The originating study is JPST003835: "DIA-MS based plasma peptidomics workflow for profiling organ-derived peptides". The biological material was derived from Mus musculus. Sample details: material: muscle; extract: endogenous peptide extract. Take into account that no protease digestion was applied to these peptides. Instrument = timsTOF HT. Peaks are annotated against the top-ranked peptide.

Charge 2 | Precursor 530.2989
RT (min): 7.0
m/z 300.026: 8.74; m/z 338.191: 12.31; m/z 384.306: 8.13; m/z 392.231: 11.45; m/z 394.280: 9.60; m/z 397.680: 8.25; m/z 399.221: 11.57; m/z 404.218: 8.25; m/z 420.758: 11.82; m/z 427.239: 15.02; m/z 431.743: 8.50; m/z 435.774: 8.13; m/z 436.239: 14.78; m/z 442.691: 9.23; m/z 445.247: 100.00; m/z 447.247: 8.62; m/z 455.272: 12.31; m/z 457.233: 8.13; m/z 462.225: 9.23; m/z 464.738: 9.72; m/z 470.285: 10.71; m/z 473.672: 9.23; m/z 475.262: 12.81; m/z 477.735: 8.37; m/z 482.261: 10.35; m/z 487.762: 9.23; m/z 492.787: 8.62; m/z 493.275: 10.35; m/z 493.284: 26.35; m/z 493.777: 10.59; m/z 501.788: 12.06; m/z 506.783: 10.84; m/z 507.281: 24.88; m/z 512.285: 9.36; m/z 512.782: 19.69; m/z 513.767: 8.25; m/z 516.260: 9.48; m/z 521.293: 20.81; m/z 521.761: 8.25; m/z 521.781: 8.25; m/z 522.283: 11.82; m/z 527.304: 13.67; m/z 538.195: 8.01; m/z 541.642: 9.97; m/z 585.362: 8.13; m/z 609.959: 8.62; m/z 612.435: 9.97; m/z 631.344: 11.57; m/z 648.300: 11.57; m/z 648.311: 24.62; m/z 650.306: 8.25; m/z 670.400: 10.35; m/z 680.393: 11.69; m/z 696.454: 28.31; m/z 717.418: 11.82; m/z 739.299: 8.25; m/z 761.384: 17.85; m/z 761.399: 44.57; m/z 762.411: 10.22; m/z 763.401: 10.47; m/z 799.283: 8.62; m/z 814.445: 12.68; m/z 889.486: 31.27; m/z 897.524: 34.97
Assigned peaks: 648.311 [y8] | 761.384 [y9] | 889.486 [y10] | 445.247 [y10++] | 501.788 [y11++] | 696.454 [b7] | 420.758 [b9++] | 897.524 [b10] | 492.787 [b11++] | 436.239 [y10-H2O++] | 493.275 [y11-NH3++] | 394.280 [b4-H2O] | 521.293 [precursor-H2O++] | 521.781 [precursor-NH3++] | 493.777 [y11-NH3++ isotope]
Suggested sequence: GIKIRAGGSGSG
Match confidence: confident, 99%
Other possibilities: n/a
Modified residues: none
Bond coverage: 8 of 11
Organism: Mus musculus
Precursor neutral mass: 1058.583 Da